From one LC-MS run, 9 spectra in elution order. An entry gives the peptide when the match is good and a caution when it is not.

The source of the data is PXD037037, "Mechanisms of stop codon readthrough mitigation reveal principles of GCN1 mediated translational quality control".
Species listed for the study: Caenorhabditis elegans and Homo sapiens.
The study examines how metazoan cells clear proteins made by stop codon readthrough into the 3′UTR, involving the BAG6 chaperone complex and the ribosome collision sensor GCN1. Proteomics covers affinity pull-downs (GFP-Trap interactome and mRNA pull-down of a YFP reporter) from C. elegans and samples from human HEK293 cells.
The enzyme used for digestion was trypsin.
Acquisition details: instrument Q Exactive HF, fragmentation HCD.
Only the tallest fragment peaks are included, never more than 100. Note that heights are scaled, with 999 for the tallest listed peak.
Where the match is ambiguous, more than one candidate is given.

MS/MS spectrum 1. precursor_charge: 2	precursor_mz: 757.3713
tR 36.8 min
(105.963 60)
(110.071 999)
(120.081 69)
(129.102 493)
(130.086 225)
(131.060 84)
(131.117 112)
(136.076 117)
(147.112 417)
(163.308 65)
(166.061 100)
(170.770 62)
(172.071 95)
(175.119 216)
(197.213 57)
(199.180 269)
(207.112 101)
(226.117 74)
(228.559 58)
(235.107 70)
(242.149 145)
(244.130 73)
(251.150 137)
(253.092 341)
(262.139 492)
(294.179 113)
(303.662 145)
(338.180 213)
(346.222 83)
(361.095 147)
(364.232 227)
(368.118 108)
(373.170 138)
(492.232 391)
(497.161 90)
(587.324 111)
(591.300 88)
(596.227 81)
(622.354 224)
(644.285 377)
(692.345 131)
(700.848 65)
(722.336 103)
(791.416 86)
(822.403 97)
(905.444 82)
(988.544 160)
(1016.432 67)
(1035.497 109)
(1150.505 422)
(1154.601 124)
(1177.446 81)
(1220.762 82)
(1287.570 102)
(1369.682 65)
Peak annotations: 147.112 is y(1); 262.139 is y(2); 492.232 is y(4); 591.300 is y(5); 692.345 is y(6); 791.416 is y(7); 1035.497 is y(9); 1150.505 is y(10); 1287.570 is y(11); 644.285 is y(11)^2+; 364.232 is b(3); 822.403 is b(7); 129.102 is y(1)-H2O; 130.086 is y(1)-NH3; 244.130 is y(2)-H2O; 373.170 is y(3)-H2O; 346.222 is b(3)-H2O; 905.444 is b(8)-H2O; 199.180 is a(2); 251.150 is internal LH; 253.092 is internal HD; 368.118 is internal HDD; 497.161 is internal HDDE; 110.071 is immonium H
Candidate: ILHDDEVTVTEDK
Est. probability: 99%
Other candidates: none close
Specificity: one end was not made by the enzyme | Order not shown by the fragments: D5-E6, T10-E11

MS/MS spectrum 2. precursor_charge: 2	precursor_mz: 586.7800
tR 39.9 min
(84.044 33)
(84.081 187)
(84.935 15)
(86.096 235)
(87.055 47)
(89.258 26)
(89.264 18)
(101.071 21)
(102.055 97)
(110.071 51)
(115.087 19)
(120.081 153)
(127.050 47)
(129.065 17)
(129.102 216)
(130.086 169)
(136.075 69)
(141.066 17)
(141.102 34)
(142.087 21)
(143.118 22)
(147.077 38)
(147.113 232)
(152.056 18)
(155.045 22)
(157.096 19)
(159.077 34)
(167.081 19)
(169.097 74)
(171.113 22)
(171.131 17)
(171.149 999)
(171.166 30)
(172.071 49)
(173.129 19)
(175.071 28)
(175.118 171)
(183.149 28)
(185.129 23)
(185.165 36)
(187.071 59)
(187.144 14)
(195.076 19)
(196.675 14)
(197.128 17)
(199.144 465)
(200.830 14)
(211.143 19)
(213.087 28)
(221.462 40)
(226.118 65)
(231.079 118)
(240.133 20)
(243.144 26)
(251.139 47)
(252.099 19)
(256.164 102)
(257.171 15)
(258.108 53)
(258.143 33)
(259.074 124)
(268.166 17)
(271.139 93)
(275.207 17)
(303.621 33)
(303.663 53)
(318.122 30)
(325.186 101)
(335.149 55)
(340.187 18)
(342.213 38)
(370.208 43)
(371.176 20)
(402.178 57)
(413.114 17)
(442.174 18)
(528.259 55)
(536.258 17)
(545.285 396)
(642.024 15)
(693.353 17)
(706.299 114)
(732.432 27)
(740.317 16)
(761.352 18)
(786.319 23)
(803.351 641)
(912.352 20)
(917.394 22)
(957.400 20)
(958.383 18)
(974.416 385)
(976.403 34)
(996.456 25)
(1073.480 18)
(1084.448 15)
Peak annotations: no assignments
Candidate: unidentified

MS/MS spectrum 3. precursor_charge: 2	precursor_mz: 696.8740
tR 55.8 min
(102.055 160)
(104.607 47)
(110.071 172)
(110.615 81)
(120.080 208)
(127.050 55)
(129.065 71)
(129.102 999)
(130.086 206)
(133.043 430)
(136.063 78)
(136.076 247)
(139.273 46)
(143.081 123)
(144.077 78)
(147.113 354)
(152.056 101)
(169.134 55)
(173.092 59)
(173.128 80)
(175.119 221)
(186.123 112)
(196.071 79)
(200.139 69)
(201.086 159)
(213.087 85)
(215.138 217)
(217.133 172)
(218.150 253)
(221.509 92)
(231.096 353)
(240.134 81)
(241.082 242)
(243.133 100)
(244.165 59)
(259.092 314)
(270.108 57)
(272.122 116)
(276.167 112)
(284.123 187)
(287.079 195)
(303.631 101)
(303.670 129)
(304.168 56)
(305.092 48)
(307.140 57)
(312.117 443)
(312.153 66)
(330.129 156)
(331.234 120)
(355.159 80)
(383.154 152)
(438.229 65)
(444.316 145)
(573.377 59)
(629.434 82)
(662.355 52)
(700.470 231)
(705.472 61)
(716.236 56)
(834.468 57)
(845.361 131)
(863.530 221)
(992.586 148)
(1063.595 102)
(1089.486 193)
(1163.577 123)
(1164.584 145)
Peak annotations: 147.113 is y(1); 218.150 is y(2); 331.234 is y(3); 444.316 is y(4); 629.434 is y(5); 700.470 is y(6); 863.530 is y(7); 992.586 is y(8); 259.092 is b(2); 330.129 is b(3); 129.102 is y(1)-H2O; 130.086 is y(1)-NH3; 200.139 is y(2)-H2O; 241.082 is b(2)-H2O; 312.117 is b(3)-H2O; 383.154 is b(4)-H2O; 102.055 is a(1); 231.096 is a(2); 272.122 is internal EAA; 136.076 is immonium Y
Candidate: EEAAEYAK[Carbamidomethyl]LLAK
Est. probability: 90%
Other candidates: none close
Order not shown by the fragments: none

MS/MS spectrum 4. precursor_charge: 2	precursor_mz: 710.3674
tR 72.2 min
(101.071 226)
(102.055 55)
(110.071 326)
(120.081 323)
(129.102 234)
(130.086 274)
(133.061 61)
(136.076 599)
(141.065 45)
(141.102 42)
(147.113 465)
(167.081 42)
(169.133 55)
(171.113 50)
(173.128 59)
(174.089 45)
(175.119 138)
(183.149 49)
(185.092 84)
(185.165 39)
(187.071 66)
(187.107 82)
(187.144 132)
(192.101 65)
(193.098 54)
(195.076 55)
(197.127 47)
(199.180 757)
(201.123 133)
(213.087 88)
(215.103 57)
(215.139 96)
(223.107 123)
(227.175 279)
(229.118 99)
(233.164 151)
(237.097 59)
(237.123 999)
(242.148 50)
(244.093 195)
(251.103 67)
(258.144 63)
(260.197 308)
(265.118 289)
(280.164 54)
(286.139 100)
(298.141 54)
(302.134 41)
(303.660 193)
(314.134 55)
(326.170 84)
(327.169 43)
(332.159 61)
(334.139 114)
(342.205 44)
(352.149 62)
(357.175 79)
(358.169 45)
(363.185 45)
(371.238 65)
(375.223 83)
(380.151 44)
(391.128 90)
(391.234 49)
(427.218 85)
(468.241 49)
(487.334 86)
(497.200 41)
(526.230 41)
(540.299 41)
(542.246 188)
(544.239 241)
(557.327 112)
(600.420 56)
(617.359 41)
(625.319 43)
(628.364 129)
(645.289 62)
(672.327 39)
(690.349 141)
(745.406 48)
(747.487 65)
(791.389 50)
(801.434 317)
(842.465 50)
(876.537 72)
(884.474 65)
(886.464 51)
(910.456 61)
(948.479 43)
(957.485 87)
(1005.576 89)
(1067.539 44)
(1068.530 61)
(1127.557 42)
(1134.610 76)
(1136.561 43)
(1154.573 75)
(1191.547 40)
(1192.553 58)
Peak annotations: 147.113 is y(1); 260.197 is y(2); 375.223 is y(3); 801.434 is y(7); 1191.547 is y(10); 227.175 is b(2); 342.205 is b(3); 129.102 is y(1)-H2O; 130.086 is y(1)-NH3; 884.474 is y(8)-CH4SO; 1127.557 is y(10)-CH4SO; 199.180 is a(2); 357.175 is internal LDQ; 391.128 is internal DQM[Oxidation]; 427.218 is internal PSLE; 542.246 is internal PSLED; 101.071 is immonium Q; 102.055 is immonium E; 1192.553 is y(10) 13C
Candidate: LLDQM[Oxidation]PSLEDLK selected as M+2
Est. probability: 99%
Other candidates: none close
Order not shown by the fragments: Q4-M5, P6-E9

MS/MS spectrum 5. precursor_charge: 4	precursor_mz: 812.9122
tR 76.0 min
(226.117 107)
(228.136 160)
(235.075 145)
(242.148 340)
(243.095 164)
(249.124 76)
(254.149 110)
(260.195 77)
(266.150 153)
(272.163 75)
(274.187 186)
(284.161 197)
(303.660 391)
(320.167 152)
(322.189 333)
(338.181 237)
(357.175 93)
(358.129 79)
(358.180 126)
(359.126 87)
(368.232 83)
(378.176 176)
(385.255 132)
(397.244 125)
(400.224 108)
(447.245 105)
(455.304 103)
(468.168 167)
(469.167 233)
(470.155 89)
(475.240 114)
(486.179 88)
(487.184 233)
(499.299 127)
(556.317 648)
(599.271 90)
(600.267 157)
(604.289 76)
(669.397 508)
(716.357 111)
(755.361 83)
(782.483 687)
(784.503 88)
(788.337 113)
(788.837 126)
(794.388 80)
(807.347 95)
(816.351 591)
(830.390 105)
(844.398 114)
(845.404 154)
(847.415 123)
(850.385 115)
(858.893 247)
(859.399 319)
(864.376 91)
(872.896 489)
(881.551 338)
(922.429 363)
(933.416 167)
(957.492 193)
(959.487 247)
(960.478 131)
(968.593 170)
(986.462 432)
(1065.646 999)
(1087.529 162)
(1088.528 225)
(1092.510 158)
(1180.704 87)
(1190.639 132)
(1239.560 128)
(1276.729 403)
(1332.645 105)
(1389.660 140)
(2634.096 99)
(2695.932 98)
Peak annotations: 385.255 is y(3); 499.299 is y(4); 556.317 is y(5); 669.397 is y(6); 782.483 is y(7); 881.551 is y(8); 968.593 is y(9); 1065.646 is y(10); 1276.729 is y(12); 338.181 is b(3); 475.240 is b(4); 933.416 is b(8); 816.351 is b(14)^2+; 872.896 is b(15)^2+; 922.429 is b(16)^2+; 986.462 is b(17)^2+; 368.232 is y(3)-NH3; 320.167 is b(3)-H2O; 600.267 is b(10)-H2O^2+; 807.347 is b(14)-H2O^2+; 864.376 is b(15)-NH3^2+; 447.245 is a(4); 226.117 is internal QP; 228.136 is internal VQ; 266.150 is internal PSV-H2O; 284.161 is internal PSV; 397.244 is internal PSVL
Candidate: SLHHTQNDHFQNDGIVQPNPSVLIGNPIR selected as M+1
Est. probability: 98%
Other candidates: none close
Order not shown by the fragments: S1-H3, T5-D8, H9-G14, P18-N19, P27-R29

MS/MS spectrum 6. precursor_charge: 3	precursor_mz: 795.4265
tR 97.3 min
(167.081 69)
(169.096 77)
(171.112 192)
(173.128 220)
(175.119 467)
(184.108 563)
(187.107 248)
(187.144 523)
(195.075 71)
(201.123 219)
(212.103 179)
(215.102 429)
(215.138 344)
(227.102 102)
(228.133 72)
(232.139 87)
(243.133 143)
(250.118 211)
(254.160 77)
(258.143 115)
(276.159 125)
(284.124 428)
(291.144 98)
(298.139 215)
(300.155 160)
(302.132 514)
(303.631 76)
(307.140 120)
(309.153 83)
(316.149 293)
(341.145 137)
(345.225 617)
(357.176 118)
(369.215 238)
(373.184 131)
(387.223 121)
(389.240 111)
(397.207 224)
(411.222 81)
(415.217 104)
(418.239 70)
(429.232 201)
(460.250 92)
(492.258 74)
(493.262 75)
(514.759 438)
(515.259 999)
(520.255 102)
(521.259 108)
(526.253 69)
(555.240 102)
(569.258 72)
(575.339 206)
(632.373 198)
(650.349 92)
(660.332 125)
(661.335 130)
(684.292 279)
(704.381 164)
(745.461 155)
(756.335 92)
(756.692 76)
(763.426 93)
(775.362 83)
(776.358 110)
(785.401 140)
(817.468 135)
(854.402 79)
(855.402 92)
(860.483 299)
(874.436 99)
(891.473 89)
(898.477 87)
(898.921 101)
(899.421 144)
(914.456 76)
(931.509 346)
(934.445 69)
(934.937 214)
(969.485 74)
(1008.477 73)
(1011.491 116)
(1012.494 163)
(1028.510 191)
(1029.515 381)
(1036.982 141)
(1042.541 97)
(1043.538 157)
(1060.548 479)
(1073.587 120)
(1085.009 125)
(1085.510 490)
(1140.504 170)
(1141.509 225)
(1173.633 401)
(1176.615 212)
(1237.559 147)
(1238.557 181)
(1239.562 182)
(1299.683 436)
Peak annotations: 175.119 is y(1); 232.139 is y(2); 418.239 is y(3); 632.373 is y(5); 745.461 is y(6); 860.483 is y(7); 1073.587 is y(9); 1299.683 is y(11); 650.349 is y(11)^2+; 215.138 is b(2); 187.144 is a(2)
Candidate: TILSNQTVDIPENVDITLK[Carboxymethyl]GR
Est. probability: 40%
Other candidates: none close

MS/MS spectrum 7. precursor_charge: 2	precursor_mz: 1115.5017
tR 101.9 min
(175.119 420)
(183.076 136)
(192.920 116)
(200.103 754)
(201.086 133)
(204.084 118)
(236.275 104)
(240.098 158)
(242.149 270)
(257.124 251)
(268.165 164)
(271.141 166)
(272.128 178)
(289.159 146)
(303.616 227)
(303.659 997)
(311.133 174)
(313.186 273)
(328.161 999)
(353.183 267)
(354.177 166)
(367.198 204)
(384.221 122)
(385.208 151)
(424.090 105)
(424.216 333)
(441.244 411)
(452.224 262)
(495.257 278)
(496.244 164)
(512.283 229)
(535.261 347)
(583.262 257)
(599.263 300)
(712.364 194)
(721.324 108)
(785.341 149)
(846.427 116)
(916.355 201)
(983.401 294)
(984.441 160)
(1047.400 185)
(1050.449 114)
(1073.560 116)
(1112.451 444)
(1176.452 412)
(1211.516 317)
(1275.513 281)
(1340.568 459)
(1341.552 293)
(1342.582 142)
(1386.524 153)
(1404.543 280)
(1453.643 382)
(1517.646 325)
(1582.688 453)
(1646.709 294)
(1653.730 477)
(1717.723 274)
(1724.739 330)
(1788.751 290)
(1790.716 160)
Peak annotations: 175.119 is y(1); 289.159 is y(2); 452.224 is y(3); 583.262 is y(4); 916.355 is y(7); 1047.400 is y(8); 1176.452 is y(9); 1275.513 is y(10); 1404.543 is y(11); 1517.646 is y(12); 1717.723 is y(14); 1788.751 is y(15); 200.103 is b(2); 328.161 is b(3); 441.244 is b(4); 512.283 is b(5); 712.364 is b(7); 1646.709 is b(15); 983.401 is y(8)-CH4SO; 1112.451 is y(9)-CH4SO; 1211.516 is y(10)-CH4SO; 1386.524 is y(11)-H2O; 1453.643 is y(12)-CH4SO; 1582.688 is y(13)-CH4SO; 1653.730 is y(14)-CH4SO; 183.076 is b(2)-NH3; 311.133 is b(3)-NH3; 424.216 is b(4)-NH3; 495.257 is b(5)-NH3; 201.086 is internal AE; 242.149 is internal QL; 257.124 is internal QQ; 313.186 is internal QLA; 384.221 is internal QLAA; 385.208 is internal LAAE
Candidate: AQQLAAELEVEMM[Oxidation]ADMYNR selected as M+1
Est. probability: 75%
Other candidates: AQQLAAELEVEMMADM[Oxidation]YNR selected as M+1 - 20%
The peaks do not settle the modification site.

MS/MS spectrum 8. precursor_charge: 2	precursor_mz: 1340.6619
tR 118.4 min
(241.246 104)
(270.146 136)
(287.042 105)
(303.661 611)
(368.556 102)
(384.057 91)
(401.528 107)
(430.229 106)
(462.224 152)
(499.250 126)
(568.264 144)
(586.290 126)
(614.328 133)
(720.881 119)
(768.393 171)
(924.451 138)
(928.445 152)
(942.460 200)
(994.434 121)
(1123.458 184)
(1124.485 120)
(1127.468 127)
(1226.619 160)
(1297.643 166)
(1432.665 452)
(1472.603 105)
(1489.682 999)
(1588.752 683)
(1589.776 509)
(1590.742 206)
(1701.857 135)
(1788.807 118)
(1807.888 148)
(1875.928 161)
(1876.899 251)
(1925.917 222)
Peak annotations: 462.224 is y(4); 994.434 is y(9); 1123.458 is y(10); 1432.665 is y(13); 1489.682 is y(14); 1588.752 is y(15); 1701.857 is y(16); 1875.928 is y(18); 430.229 is b(5); 270.146 is b(3)-H2O; 499.250 is b(6)-H2O; 586.290 is b(7)-H2O
Candidate: SSLAASSSLSSIVGPLVEMNTGEAESR selected as M+1
Est. probability: 90%
Other candidates: none close
Order not shown by the fragments: S1-A5, S6-L9, P15-V17, M19-E23, A24-R27

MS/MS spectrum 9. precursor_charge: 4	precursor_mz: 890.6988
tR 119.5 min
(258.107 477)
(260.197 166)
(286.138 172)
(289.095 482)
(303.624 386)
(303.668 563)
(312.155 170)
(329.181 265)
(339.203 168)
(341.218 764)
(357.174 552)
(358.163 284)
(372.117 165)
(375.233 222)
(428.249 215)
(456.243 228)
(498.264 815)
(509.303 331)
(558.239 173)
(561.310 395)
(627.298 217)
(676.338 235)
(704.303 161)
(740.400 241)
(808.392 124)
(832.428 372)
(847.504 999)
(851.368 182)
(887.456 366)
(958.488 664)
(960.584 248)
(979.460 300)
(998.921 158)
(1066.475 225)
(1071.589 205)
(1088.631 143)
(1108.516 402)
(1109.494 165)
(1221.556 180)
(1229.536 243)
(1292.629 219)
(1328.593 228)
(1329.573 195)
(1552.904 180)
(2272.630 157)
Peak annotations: 341.218 is y(3); 509.303 is y(5); 847.504 is y(8); 960.584 is y(9); 1088.631 is y(10); 258.107 is b(3); 357.174 is b(4); 456.243 is b(5); 329.181 is a(4); 428.249 is a(5); 286.138 is internal GEV; 339.203 is internal QIP; 704.303 is internal PPAM[Oxidation]YQ
Candidate: AGEVVPPAM[Oxidation]YQFSQYVC[Carbamidomethyl]QQTGLQIPQLPAPPK selected as M+1
Est. probability: 85%
Other candidates: none close
Order not shown by the fragments: A1-E3, P6-L22, P25-L27, P28-A29, P30-K32